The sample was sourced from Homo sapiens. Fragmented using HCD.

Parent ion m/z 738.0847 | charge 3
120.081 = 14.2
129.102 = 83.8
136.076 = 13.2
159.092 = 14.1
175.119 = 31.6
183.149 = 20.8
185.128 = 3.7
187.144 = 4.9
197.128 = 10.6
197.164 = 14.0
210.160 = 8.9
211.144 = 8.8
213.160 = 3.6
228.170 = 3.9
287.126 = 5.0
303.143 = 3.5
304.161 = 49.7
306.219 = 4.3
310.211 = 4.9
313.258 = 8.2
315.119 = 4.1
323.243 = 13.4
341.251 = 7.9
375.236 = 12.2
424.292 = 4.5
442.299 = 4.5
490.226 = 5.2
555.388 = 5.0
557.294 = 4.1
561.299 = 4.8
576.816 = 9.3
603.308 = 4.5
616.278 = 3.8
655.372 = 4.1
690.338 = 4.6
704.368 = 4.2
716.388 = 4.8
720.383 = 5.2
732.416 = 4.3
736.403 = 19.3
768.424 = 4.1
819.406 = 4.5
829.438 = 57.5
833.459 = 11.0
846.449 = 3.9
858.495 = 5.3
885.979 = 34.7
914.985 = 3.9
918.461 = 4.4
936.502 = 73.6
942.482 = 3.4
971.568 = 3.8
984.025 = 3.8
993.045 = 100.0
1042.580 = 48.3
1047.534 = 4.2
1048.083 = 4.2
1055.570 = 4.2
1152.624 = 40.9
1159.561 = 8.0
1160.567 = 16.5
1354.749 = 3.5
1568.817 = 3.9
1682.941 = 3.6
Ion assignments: {"Imm-Y": 136.076, "Imm-W": 159.092, "y1": 175.119, "b2-18": 210.160, "b2-17": 211.144, "internal VI": 213.160, "b2": 228.170, "y2": 304.161, "a3": 313.258, "b3-18": 323.243, "b3": 341.251, "b4-18": 424.292, "b4": 442.299, "y4": 490.226, "b5": 555.388, "y10^2": 576.816, "y5": 603.308, "y6": 716.388, "precursor-17^3": 732.416, "y12^2": 736.403, "y13^2": 829.438, "y14^2": 885.979, "y15^2": 936.502, "y16^2": 993.045, "y17^2": 1042.580, "y9": 1055.570, "y10": 1152.624}
Top hit: KVITLWYRPPELLLGEER
Est. probability: 99%
Mods: none
Chemical formula: C104H166N26O27
Error: -4.2 ppm
Intensity explained: 65%
Cleavages seen: 13 of 17
Observed mass: 2211.232 Da
Order taken from the database: Y7-R8, P10-L12, G15-E16